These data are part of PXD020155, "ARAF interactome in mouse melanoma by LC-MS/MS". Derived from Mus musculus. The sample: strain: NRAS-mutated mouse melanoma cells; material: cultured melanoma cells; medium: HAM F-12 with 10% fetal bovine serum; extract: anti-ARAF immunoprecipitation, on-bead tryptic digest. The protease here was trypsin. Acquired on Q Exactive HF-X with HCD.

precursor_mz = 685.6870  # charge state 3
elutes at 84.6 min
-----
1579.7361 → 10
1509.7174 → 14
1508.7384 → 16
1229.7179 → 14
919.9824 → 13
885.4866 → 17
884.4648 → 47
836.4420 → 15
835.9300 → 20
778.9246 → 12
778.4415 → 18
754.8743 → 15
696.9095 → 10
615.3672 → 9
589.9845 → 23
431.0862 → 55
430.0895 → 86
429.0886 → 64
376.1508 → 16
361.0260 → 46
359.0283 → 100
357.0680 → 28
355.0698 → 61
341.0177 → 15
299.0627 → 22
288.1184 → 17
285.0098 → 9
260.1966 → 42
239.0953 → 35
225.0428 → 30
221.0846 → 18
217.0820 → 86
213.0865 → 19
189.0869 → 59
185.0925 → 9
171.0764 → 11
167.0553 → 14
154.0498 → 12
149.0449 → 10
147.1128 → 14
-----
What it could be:
#1 SEAPDYYEVIRFPIDLK, probability 99%
Modifications: none | Chemical formula: C96H143N21O29 | Calculated mass: 2054.0361 Da | Cleavages seen: 8 of 16 | Protein: Histone acetyltransferase KAT2A (Kat2a, Q9JHD2) | Protein's organism: Mus musculus | Residues the ladder does not order: S1-E2, E8-D15
Annotated peaks: {"217.0820": "b2", "189.0869": "a2", "884.4648": "y14++", "260.1966": "y2", "589.9845": "y14+++", "835.9300": "y13++", "778.4415": "y12++", "288.1184": "b3", "376.1508": "int PDY", "147.1128": "y1", "1229.7179": "y10", "919.9824": "y15++", "696.9095": "y11++", "615.3672": "y10++"}